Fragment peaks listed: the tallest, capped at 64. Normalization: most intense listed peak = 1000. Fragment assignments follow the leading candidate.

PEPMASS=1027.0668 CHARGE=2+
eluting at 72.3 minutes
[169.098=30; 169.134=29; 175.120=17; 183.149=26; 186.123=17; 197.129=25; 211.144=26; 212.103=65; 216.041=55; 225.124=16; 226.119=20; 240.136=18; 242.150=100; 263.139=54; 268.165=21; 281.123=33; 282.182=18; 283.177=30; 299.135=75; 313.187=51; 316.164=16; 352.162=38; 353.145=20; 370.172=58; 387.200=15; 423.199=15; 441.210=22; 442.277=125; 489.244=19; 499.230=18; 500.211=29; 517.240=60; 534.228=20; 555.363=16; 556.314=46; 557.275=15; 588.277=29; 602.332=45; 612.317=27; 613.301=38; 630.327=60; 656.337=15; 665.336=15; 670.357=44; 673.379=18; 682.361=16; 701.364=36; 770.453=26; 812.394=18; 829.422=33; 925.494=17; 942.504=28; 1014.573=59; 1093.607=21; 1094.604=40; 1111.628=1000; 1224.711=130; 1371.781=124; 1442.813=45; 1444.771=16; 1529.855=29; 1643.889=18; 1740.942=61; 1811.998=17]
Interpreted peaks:
* 175.120 = y1
* 442.277 = y4
* 555.363 = y5
* 770.453 = y7
* 1014.573 = y9
* 1111.628 = y10
* 556.314 = y10 2+
* 1224.711 = y11
* 1371.781 = y12
* 1442.813 = y13
* 1529.855 = y14
* 1643.889 = y15
* 1740.942 = y16
* 1811.998 = y17
* 242.150 = b2
* 313.187 = b3
* 829.422 = b8
* 942.504 = b9
* 1093.607 = y10-H2O
* 1094.604 = y10-NH3
* 225.124 = b2-NH3
* 812.394 = b8-NH3
* 169.098 = internal-AP
* 169.134 = internal-PV-CO
* 183.149 = internal-LP-CO
* 197.129 = internal-PV
* 211.144 = internal-LP
* 212.103 = internal-PN
* 268.165 = internal-PVA
* 281.123 = internal-PNS-H2O
* 299.135 = internal-PNS
* 370.172 = internal-APNS
* 517.240 = internal-PNSAF
* 557.275 = internal-PPFSQ
* 630.327 = internal-PNSAFL
* 670.357 = internal-PPFSQI
Candidates:
1. LQAPNSAFLPPFSQIPVAR (prob. 99%)
Formula: C96H149N25O25
Theoretical neutral mass: 2052.1156 Da
Error: +1.7 ppm
Matched intensity: 79%
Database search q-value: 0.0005
From protein: Uncharacterized protein (HERILL_LOCUS122, A0A7R8YLT3)
Position in protein: 18-36
Taxon: Hermetia illucens

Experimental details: Species: Hermetia illucens. Conditions of this sample: material: whole larvae; time: fifth-instar larvae, 24 h after challenge; treatment: untreated control; extract: 8 M urea lysate, ultrafiltration filtrate (peptides). Enzyme field: none; sample not digested. Run on Q Exactive HF-X, fragmented with HCD.